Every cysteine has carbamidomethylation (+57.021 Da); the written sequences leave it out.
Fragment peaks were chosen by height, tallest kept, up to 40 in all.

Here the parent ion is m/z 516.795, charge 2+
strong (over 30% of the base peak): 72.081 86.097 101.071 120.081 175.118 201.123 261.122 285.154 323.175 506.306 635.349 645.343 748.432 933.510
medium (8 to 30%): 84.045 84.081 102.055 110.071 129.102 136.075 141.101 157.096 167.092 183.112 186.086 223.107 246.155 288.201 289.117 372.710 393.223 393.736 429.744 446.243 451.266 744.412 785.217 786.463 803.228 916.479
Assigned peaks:
175.118 y1 +R
246.155 y2 +A
393.223 y3 +F
506.306 y4 +L
635.349 y5 +E
748.432 y6 +L
933.510 y8 +GQ
157.096 b2 +VG
285.154 b3 +Q
429.744 y7-H2O^2
916.479 y8-NH3
129.102 a2
186.086 internal-GQ
72.081 imm V
84.045 imm E-H2O
86.097 imm L/I
101.071 imm Q
102.055 imm E
120.081 imm F
Best match: VGQLELFAR - 0.50; VGQIELFAR - 0.50
Leucine and isoleucine cannot be told apart here.

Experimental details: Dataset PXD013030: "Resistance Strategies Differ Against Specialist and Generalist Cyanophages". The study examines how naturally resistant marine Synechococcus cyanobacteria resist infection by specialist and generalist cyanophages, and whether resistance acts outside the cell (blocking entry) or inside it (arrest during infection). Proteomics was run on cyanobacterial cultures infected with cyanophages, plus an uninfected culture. Proteins were proteolysed with trypsin. Setup: Q Exactive, HCD.